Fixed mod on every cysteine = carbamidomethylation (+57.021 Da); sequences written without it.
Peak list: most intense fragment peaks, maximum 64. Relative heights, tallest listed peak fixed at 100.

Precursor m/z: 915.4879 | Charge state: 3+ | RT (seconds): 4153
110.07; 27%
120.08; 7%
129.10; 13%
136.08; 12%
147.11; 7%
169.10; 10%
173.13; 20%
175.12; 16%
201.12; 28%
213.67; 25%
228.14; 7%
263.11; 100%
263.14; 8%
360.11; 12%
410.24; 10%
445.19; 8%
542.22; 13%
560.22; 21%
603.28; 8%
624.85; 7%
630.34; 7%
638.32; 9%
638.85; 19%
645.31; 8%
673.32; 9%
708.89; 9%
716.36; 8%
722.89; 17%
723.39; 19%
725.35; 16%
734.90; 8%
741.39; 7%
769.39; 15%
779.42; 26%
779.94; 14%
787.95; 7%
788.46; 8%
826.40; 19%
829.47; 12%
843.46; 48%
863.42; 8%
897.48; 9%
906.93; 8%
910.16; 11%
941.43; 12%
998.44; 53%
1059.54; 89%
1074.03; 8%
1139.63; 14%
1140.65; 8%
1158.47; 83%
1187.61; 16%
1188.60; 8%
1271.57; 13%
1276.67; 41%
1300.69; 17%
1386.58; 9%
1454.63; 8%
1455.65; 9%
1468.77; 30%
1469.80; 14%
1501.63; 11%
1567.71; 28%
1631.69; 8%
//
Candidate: STNRPGQIVVSHPALQPFVINPCGR, 0.90
Calculated mass: 2743.4340 Da; Mass error: +2.9 ppm; Cleavages seen: 8 of 24; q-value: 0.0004; From protein: Low-density lipoprotein receptor-related protein 2 (lrp2b, A0A8M9Q8X3); Residues: 634-658
Peak annotations: 110.07 is imm. H, 120.08 is imm. F, 175.12 is y1, 410.24 is internal PALQ, 603.28 is y5, 630.34 is b12-NH3++, 638.85 is b12++, 716.36 is y6, 722.89 is b14++, 723.39 is b14++ 13C, 734.90 is y13++, 779.42 is b15++, 843.46 is b16++, 1059.54 is y9, 1139.63 is b11, 1187.61 is y10, 1276.67 is b12, 1300.69 is y11, 1468.77 is y13
Likely also present: SLEDDICGDTSGMFQR, charge 2, m/z 915.89; its peaks: 201.12 is b2, 445.19 is b4, 560.22 is b5, 638.32 is y5, 725.35 is y6, 826.40 is y7, 998.44 is y9, 1158.47 is y10, 1271.57 is y11, 1386.58 is y12

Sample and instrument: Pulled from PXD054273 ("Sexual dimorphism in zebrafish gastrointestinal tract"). The sample derives from Danio rerio. The sample: material: gastrointestinal tract. Digestion of the proteins employed trypsin. Instrument: Q Exactive HF, HCD.